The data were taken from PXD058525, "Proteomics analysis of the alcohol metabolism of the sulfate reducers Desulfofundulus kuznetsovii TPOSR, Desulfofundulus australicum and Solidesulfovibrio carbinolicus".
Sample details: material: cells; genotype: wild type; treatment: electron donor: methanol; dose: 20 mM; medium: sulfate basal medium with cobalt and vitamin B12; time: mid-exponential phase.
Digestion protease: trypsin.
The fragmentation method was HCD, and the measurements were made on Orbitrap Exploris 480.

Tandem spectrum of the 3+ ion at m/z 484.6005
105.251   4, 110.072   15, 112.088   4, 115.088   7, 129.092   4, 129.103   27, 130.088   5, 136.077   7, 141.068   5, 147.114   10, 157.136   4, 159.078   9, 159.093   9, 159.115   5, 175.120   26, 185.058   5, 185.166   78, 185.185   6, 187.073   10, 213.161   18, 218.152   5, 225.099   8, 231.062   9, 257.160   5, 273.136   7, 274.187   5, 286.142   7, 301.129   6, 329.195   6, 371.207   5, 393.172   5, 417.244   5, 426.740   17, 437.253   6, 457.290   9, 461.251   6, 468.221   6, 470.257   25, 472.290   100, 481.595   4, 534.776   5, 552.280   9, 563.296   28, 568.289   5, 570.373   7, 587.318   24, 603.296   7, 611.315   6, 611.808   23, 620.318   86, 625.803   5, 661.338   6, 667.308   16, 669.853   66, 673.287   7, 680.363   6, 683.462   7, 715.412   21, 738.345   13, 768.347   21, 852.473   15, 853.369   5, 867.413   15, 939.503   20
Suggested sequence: IVNWSHKDPTVR
Confidence: 99%
Formula: C65H102N20O18; Monoisotopic mass: 1450.7681 Da; Precursor error: +8.0 ppm; Matched intensity: 68%; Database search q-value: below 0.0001; Protein match: Mechanosensitive ion channel protein (C3Y92_04125, A0A4P6HH79); Location: 662-673; Stretches of unproven order: P9-T10
Peak labels:
175.120,y1
274.187,y2
472.290,y4
587.318,y5
715.412,y6
852.473,y7
426.740,y7 2+
939.503,y8
470.257,y8 2+
563.296,y9 2+
620.318,y10 2+
669.853,y11 2+
213.161,b2
257.160,y2-NH3
461.251,y8-H2O 2+
611.315,y10-H2O 2+
611.808,y10-NH3 2+
661.338,y11-NH3 2+
185.166,a2
225.099,internal SH
273.136,internal NW-CO
301.129,internal NW
468.221,internal SHKD
110.072,immonium H
112.088,immonium R-NH3
159.093,immonium W